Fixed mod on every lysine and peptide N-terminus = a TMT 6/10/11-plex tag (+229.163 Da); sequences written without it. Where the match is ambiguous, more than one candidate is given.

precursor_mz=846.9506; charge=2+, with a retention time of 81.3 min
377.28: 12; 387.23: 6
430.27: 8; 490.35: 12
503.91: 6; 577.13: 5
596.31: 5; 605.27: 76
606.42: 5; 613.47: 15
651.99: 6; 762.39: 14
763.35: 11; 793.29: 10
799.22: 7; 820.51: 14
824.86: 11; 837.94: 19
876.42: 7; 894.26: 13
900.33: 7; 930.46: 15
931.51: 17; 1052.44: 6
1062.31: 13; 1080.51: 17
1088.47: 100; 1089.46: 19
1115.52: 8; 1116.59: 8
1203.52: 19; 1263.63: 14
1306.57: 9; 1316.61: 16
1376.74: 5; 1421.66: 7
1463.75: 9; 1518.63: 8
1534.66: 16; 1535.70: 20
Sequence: FIDGMTWPEVLR
Confidence: 99%
PTMs: only the fixed ones
Calculated monoisotopic mass: 1691.8908 Da
Share of listed intensity explained: 64%
Bonds covered: 8 of 11
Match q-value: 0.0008
Peptide ends: one end was not made by the enzyme
Order not shown by the fragments: G4-M5, P8-E9, V10-L11
Marked peaks:
377.28: 12 <b1>; 387.23: 6 <y3>
430.27: 8 <none>; 490.35: 12 <b2>
503.91: 6 <none>; 577.13: 5 <none>
596.31: 5 <y5-NH3>; 605.27: 76 <b3>
606.42: 5 <b3 isotope>; 613.47: 15 <y5>
651.99: 6 <none>; 762.39: 14 <none>
763.35: 11 <none>; 793.29: 10 <b5>
799.22: 7 <none>; 820.51: 14 <none>
824.86: 11 <none>; 837.94: 19 <precursor-H2O^2+>
876.42: 7 <b6-H2O>; 894.26: 13 <b6>
900.33: 7 <y7>; 930.46: 15 <none>
931.51: 17 <none>; 1052.44: 6 <a7>
1062.31: 13 <none>; 1080.51: 17 <b7>
1088.47: 100 <y9>; 1089.46: 19 <y9 isotope>
1115.52: 8 <none>; 1116.59: 8 <none>
1203.52: 19 <y10>; 1263.63: 14 <none>
1306.57: 9 <b9>; 1316.61: 16 <y11>
1376.74: 5 <none>; 1421.66: 7 <none>
1463.75: 9 <none>; 1518.63: 8 <b11>
1534.66: 16 <none>; 1535.70: 20 <none>

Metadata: The sample originates from Homo sapiens. Sample conditions: material: nuclear lysate; extract: streptavidin enrichment of biotin-tagged chromatin proteins. Peptides were produced with trypsin as the protease. Acquisition: CID on LTQ Orbitrap. The fragment scans are low resolution (about ±0.5 m/z).